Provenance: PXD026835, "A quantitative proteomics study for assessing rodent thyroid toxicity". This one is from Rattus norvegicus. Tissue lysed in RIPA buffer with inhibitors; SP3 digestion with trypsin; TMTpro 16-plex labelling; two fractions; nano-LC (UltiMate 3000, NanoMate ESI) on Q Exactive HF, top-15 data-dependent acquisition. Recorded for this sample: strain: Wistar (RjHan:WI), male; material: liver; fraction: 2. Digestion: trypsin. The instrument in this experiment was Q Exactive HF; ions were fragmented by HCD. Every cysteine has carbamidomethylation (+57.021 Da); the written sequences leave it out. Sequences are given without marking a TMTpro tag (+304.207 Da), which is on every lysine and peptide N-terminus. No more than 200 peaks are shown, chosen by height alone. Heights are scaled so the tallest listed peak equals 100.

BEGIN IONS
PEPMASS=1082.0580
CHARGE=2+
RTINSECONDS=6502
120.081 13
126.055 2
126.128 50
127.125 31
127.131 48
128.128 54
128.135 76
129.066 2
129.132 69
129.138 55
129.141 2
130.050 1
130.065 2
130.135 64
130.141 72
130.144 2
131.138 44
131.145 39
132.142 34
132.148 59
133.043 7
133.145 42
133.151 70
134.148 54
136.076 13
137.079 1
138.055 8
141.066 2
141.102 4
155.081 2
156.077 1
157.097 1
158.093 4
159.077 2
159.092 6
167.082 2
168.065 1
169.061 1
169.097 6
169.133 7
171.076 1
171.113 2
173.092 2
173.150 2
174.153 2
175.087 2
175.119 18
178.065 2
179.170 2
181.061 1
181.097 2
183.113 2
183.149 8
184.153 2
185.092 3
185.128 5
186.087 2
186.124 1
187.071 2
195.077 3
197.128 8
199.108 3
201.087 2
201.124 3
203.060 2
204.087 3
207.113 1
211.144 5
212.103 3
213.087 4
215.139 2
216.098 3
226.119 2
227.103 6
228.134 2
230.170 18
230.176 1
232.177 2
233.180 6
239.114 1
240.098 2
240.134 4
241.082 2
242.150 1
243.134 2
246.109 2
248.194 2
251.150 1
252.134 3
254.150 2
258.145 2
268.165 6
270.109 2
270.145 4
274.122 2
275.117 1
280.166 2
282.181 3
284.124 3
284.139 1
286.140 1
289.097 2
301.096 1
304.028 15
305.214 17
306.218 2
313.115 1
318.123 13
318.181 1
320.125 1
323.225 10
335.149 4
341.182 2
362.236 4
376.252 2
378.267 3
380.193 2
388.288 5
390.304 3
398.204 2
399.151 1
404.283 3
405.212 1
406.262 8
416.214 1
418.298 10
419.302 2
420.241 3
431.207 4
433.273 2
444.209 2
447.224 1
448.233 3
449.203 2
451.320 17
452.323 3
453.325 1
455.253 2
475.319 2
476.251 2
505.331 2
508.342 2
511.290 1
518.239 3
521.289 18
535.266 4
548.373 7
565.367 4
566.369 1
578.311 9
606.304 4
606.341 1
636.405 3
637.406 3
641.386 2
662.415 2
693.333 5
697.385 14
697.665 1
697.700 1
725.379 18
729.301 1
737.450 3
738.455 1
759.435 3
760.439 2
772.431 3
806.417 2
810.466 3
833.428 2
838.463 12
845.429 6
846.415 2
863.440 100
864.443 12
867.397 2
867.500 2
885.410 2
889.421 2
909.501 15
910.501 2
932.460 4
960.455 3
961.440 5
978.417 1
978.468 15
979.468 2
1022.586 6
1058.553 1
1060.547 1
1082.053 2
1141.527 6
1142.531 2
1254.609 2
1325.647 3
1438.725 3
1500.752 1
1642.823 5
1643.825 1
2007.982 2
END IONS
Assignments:
| m/z | ion |
|---|---|
| 120.081 | F immonium |
| 126.128 | tag reporter |
| 127.125 | tag reporter |
| 127.131 | tag reporter |
| 128.128 | tag reporter |
| 128.135 | tag reporter |
| 129.132 | tag reporter |
| 129.138 | tag reporter |
| 129.141 | tag reporter |
| 130.135 | tag reporter |
| 130.141 | tag reporter |
| 130.144 | tag reporter |
| 131.138 | tag reporter |
| 131.145 | tag reporter |
| 132.142 | tag reporter |
| 132.148 | tag reporter |
| 133.043 | C(cam) immonium |
| 133.145 | tag reporter |
| 133.151 | tag reporter |
| 134.148 | tag reporter |
| 136.076 | Y immonium |
| 137.079 | Y immonium isotope |
| 141.066 | int. SA-H2O |
| 158.093 | y1-NH3+ |
| 159.077 | int. SA |
| 171.113 | int. GL |
| 175.119 | y1+ |
| 183.113 | int. LS-H2O |
| 185.128 | int. LA |
| 201.124 | int. LS |
| 240.134 | int. GLS-H2O |
| 246.109 | int. SAS |
| 258.145 | int. GLS |
| 274.122 | int. LC |
| 286.140 | int. N[Deamidated]GL |
| 305.214 | whole tag |
| 306.218 | whole tag isotope |
| 318.123 | y2-NH3+ |
| 318.181 | int. GFL |
| 320.125 | int. DGF |
| 335.149 | y2+ |
| 378.267 | a1+ |
| 406.262 | b1+ |
| 431.207 | y3-NH3+ |
| 448.233 | y3+ |
| 449.203 | int. LYN[Deamidated]G |
| 518.239 | y4-NH3+ |
| 521.289 | b2+ |
| 535.266 | y4+ |
| 578.311 | b3+ |
| 606.304 | y5+ |
| 693.333 | y6+ |
| 697.385 | a4+ |
| 725.379 | b4+ |
| 806.417 | y7+ |
| 810.466 | a5+ |
| 838.463 | b5+ |
| 845.429 | y8-H2O+ |
| 846.415 | y8-NH3+ |
| 863.440 | y8+ |
| 864.443 | y8+ isotope |
| 909.501 | b6+ |
| 910.501 | b6+ isotope |
| 960.455 | y9-H2O+ |
| 961.440 | y9-NH3+ |
| 978.468 | y9+ |
| 979.468 | y9+ isotope |
| 1022.586 | b7+ |
| 1082.053 | precursor++ |
| 1141.527 | y10+ |
| 1142.531 | y10+ isotope |
| 1254.609 | y11+ |
| 1325.647 | y12+ |
| 1438.725 | y13+ |
| 1642.823 | y15+ |
| 1643.825 | y15+ isotope |
Possible peptides:
1. TDGFLALYN[Deamidated]GLSASLCR: 99%
Mass error: +0.6 ppm | Explained intensity: 78% | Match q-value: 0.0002 | Organism: Rattus norvegicus | Observed mass: 2162.101 Da | Order not fixed by the main ion series: none